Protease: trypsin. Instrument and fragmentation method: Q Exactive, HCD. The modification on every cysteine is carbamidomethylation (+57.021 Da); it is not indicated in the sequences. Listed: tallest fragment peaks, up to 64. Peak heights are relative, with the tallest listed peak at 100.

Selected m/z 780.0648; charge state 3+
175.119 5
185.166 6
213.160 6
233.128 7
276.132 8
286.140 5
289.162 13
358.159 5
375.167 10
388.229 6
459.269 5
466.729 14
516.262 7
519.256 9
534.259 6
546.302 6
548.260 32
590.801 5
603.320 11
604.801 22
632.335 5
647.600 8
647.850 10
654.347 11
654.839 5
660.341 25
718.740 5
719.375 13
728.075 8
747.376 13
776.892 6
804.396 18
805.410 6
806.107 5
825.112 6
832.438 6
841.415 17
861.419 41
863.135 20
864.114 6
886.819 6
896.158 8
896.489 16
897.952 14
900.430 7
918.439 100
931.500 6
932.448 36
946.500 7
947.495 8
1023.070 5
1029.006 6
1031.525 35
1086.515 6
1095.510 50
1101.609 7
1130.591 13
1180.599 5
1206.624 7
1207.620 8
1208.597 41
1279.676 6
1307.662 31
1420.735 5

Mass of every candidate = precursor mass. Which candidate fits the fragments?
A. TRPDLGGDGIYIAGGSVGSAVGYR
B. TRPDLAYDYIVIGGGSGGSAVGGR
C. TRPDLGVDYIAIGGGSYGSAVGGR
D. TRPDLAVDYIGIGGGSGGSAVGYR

B: TRPDLAYDYIVIGGGSGGSAVGGR.

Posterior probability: 99%
Peak identities: 175.119 y(1), 289.162 y(3), 388.229 y(4), 459.269 y(5), 546.302 y(6), 603.320 y(7), 660.341 y(8), 747.376 y(9), 804.396 y(10), 861.419 y(11), 918.439 y(12), 1031.525 y(13), 516.262 y(13)^2, 1130.591 y(14), 932.448 b(8), 466.729 b(8)^2, 1095.510 b(9), 548.260 b(9)^2, 1208.597 b(10), 604.801 b(10)^2, 1307.662 b(11), 1420.735 b(12), 900.430 y(12)-18, 1180.599 a(10), 1279.676 a(11), 185.166 int. IV-28, 213.160 int. IV